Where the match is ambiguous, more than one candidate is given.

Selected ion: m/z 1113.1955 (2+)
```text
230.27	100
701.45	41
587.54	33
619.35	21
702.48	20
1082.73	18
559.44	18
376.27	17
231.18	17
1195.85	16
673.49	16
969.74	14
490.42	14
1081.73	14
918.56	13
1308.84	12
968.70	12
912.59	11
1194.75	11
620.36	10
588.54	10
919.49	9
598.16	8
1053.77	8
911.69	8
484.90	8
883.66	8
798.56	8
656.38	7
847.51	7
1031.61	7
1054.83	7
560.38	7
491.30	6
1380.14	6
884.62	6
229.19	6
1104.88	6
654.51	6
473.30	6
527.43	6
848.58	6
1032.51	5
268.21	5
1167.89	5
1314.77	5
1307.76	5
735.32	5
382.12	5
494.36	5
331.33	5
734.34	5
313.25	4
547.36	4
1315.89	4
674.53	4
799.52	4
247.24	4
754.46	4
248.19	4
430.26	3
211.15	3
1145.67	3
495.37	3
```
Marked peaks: y1 +K[+229.1629] = 376.27; y2 +N = 490.42; y3 +E = 619.35; y4 +D = 734.34; y5 +L = 847.51; y6 +A = 918.56; y7 +I = 1031.61; y10 +GLL = 1314.77; b1 +[+229.1629]-K[+229.1629] = 587.54; b2 +N = 701.45; b3 +P = 798.56; b4 +L = 911.69; b5 +G = 968.70; b6 +L = 1081.73; b7 +L = 1194.75; b7++ = 598.16; y2-NH3 = 473.30; a1 = 559.44; a2 = 673.49; a4 = 883.66; a6 = 1053.77; b1 M+1 = 588.54; y3 M+1 = 620.36; b2 M+1 = 702.48; b3 M+1 = 799.52; y6 M+1 = 919.49; y7 M+1 = 1032.51; y10 M+1 = 1315.89
Sequence: [+229.1629]-K[+229.1629]NPLGLLIALDENK[+229.1629] 0.99
Modified residues: a TMT 6/10/11-plex tag on the N-terminus, a TMT 6/10/11-plex tag on K1 and a TMT 6/10/11-plex tag on K14
Monoisotopic mass: 2224.3763 Da
Intensity explained: 50%
Bond coverage: 13 of 13
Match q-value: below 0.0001
Source protein: Sucrase-isomaltase, intestinal (Mgam, A0A571BF69)
Organism: Mus musculus
Measured neutral mass: 2224.376 Da

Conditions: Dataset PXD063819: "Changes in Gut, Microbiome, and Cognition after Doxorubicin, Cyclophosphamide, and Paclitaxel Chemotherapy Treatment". The biological material was derived from Mus musculus. Protein cleavage by trypsin. Spectra from Orbitrap Eclipse. Fragment m/z values are accurate only to about 0.5.